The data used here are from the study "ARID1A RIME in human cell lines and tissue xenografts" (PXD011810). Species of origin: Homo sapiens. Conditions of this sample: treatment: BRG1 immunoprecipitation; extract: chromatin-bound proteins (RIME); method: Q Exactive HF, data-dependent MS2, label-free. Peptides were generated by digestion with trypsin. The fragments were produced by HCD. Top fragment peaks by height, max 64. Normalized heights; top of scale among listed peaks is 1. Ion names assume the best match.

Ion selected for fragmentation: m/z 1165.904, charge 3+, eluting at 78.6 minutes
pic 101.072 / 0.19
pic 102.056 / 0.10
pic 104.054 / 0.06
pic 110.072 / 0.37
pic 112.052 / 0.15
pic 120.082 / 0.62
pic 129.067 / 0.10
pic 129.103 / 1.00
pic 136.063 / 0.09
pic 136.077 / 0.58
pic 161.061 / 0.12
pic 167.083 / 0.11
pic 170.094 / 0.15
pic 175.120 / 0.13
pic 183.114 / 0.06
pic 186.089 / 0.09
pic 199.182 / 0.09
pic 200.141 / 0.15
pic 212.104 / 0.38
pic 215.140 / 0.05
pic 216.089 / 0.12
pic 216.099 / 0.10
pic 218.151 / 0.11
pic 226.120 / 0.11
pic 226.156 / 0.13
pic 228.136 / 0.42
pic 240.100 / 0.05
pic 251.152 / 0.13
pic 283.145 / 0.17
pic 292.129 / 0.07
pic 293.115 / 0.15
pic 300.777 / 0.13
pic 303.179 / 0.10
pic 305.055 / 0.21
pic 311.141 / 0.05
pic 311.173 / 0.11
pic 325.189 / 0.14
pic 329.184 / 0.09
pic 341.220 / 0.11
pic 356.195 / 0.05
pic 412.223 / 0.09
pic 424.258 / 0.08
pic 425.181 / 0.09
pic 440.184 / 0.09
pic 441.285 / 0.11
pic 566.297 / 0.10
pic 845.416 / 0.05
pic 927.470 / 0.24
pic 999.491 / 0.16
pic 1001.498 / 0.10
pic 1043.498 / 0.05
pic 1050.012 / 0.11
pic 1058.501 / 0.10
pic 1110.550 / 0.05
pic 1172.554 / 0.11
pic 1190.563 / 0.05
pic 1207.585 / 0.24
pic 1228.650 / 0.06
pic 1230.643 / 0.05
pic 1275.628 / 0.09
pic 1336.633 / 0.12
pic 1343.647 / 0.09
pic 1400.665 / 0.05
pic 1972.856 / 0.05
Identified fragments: a2 = 101.072, imm. H = 110.072, imm. F = 120.082, b2 = 129.067, y1 = 175.120, b3 = 186.089, internal GGL = 228.136, internal LQS-H2O = 311.173, internal LQS = 329.184, internal LNL = 341.220, b5 = 356.195, b7-NH3 = 566.297, y7 = 845.416, y9 = 1110.550, y10-NH3 = 1190.563, y10 = 1207.585, y23 2+ = 1336.633, y24 2+ = 1400.665, y16 = 1972.856
Best match: AGGLGLNLQSADTVIIFDSDWN[+0.9840]PHQDLQAQDR
ID confidence: 75%